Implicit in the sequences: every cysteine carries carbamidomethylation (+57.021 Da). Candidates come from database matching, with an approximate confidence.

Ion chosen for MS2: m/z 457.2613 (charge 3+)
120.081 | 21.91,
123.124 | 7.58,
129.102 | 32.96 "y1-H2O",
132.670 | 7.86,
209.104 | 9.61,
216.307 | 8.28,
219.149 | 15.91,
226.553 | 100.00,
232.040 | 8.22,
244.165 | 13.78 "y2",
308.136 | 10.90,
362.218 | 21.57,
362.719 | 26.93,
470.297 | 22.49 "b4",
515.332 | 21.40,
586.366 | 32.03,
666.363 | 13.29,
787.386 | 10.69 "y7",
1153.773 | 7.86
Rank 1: KVEIIENDGKPK
ID confidence: 0.90
Next best: n/a
Formula: C60H104N16O20
Calculated mass: 1368.7613 Da
Precursor error: +0.6 ppm
From protein: Glucose-1-phosphate thymidylyltransferase (SAMN02745226_01612, A0A1M7T6P6)
Location: 332-343
Species: Fervidobacterium gondwanense
Observed mass: 1368.762 Da

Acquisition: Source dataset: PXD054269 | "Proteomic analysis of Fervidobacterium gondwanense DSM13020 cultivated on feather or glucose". organism=Fervidobacterium gondwanense DSM 13020. Digestion protease: trypsin. The mass spectrometer used for acquisition was Orbitrap Exploris 480.